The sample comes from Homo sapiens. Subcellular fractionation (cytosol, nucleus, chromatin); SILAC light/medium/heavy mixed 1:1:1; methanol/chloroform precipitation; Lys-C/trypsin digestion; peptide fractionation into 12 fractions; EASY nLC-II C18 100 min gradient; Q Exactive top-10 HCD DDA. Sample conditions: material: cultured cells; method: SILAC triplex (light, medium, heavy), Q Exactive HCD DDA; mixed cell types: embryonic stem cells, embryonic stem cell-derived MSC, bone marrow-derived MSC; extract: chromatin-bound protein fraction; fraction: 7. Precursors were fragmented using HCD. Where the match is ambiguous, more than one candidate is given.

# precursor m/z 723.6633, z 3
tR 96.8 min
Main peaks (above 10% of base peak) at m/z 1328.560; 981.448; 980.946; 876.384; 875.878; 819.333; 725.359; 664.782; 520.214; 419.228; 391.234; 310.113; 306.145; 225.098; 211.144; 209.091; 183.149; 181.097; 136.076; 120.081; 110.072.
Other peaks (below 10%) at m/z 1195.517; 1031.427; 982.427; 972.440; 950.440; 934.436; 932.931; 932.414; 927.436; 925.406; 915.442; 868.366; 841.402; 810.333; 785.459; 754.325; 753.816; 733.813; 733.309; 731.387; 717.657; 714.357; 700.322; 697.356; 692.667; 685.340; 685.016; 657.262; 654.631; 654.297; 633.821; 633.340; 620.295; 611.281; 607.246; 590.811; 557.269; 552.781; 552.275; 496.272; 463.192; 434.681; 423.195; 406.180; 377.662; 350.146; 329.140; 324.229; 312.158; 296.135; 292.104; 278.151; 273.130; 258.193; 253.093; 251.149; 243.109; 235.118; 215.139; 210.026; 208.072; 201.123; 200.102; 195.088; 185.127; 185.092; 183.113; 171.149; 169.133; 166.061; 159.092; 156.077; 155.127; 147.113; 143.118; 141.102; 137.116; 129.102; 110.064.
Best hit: [-17.0265]-QPPLLGDHPAEYGGPHGGYHS, probability 99%
Modified residues: cyclisation to pyroglutamate on the N-terminus; Theoretical neutral mass: 2167.9712 Da; Organism: Homo sapiens; Observed mass: 2167.968 Da
Ion assignments:
mz,ion
110.07,immonium H
183.15,PL-28 internal
209.09,b2
181.10,a2
306.15,b3
391.23,a4
136.08,immonium Y
225.10,y2-18
819.33,y16(2+)
876.38,y17(2+) M+1
1328.56,y13
981.45,y19(2+) M+1
310.11,GDH internal
211.14,PL internal
664.78,y13(2+)
419.23,b4
875.88,y17(2+)
520.21,y5
980.95,y19(2+)
810.33,y16-18(2+)
243.11,y2
1031.43,y10
607.25,y12-18(2+)
654.63,y19(3+) M+1
868.37,y9
932.41,y18(2+)
654.30,y19(3+)
253.09,DH internal
717.66,precursor-18(3+)
235.12,HP internal
377.66,y7(2+)
434.68,y9(2+)
463.19,y4
733.31,y14(2+)
350.15,DHP internal
195.09,HG internal
754.33,y7
329.14,y6(2+)
278.15,a3
423.20,LGDH internal
324.23,PLL internal
496.27,PLLGD internal